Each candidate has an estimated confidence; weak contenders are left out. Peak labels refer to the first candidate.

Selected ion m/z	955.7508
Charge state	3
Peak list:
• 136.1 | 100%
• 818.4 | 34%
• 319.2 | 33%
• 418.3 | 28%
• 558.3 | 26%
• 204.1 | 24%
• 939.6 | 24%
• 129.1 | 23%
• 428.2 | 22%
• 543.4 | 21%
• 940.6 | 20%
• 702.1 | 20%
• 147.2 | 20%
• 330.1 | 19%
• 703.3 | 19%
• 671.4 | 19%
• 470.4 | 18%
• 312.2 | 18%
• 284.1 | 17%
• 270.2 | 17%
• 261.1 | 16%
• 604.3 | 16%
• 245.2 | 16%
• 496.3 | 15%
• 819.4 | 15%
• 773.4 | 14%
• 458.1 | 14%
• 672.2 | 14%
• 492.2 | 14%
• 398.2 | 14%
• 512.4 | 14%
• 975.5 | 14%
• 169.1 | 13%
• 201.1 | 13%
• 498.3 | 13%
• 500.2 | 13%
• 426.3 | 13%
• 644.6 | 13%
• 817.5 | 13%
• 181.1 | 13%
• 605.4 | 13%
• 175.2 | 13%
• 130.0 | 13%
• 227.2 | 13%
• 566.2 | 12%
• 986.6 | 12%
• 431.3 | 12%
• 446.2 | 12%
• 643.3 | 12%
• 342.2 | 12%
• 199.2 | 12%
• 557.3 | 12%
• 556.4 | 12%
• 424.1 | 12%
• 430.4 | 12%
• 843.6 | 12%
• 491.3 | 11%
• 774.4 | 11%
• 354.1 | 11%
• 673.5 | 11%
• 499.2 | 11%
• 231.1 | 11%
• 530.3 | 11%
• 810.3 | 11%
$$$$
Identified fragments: no ion series assigned
Possible peptides: no reliable match

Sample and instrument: Derived from Mus musculus. Note that the instrument was Orbitrap Fusion Lumos. MS2 resolution: low (0.5 m/z tolerance).